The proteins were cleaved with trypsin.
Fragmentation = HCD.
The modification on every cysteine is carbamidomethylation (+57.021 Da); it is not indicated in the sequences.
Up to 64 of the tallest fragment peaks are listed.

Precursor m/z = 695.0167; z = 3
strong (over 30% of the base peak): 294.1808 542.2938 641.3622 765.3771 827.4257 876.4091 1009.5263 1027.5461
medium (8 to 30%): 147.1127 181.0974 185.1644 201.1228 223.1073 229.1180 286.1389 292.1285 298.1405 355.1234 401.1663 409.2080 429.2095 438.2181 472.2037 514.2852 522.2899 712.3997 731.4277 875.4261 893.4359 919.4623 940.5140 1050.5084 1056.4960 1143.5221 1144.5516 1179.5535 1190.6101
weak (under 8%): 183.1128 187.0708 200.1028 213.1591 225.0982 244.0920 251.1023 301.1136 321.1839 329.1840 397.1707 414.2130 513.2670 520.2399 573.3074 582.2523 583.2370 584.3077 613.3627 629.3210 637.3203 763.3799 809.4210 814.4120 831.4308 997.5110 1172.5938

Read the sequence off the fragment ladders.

At charge 3+, a precursor m/z of 695.0167 gives a neutral mass of 2082.028 Da.

y ladder (C-terminus first), start = water + proton (19.018):
y1 147.1127: +128.0949 = K
y2 294.1808: +147.0681 = F
y3 409.2080: +115.0272 = D
y4 522.2899: +113.0819 = L/I
y5 637.3203: +115.0304 = D
y? 765.3771: +128.0568 = a mass that would fit Q, or A + G
y? 893.4359: +128.0588 = Q
y? 1056.4960: +163.0601 = Y
y? 1143.5221: +87.0261 = S
Delta mass, final y ion to intact peptide (MH+): 939.51 = a stretch of undetermined residues

Stepping through the b ions from the N-terminus, beginning from a proton (1.007):
b? 429.2095: +428.2022 = a stretch of undetermined residues
b? 542.2938: +113.0843 = L/I
b? 641.3622: +99.0684 = V
b? 712.3997: +71.0375 = A
b? 827.4257: +115.0260 = D
b? 940.5140: +113.0883 = L/I
b? 1027.5461: +87.0321 = S
b? 1190.6101: +163.0640 = Y

Partial sequence: <428.2022>LVADLSYQ<128.0568>DLDFK. Any L could be I.

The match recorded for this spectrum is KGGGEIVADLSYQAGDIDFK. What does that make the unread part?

KGGGE accounts for the 428.2022 gap (calc. 428.202).
AG accounts for the 128.0568 gap (calc. 128.059).
The whole peptide comes to 2082.027 Da, against 2082.028 measured.

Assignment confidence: almost certain, 99%
Assignments: 147.1127 (y(1)+) | 294.1808 (y(2)+) | 409.2080 (y(3)+) | 522.2899 (y(4)+) | 637.3203 (y(5)+) | 765.3771 (y(7)+) | 893.4359 (y(8)+) | 1056.4960 (y(9)+) | 1143.5221 (y(10)+) | 429.2095 (b(5)+) | 542.2938 (b(6)+) | 641.3622 (b(7)+) | 321.1839 (b(7)++) | 712.3997 (b(8)+) | 827.4257 (b(9)+) | 414.2130 (b(9)++) | 940.5140 (b(10)+) | 1027.5461 (b(11)+) | 1190.6101 (b(12)+) | 875.4261 (y(8)-H2O+) | 876.4091 (y(8)-NH3+) | 438.2181 (y(8)-H2O++) | 520.2399 (y(9)-NH3++) | 809.4210 (b(9)-H2O+) | 1009.5263 (b(11)-H2O+) | 1172.5938 (b(12)-H2O+) | 613.3627 (a(7)+) | 183.1128 (int LS-H2O) | 185.1644 (int IV-CO) | 187.0708 (int GE) | 200.1028 (int QA) | 201.1228 (int LS) | 213.1591 (int IV) | 223.1073 (int SY-CO) | 229.1180 (int DL) | 244.0920 (int GGE) | 251.1023 (int SY) | 286.1389 (int VAD) | 292.1285 (int YQ) | 301.1136 (int GGGE) | 401.1663 (int GDID)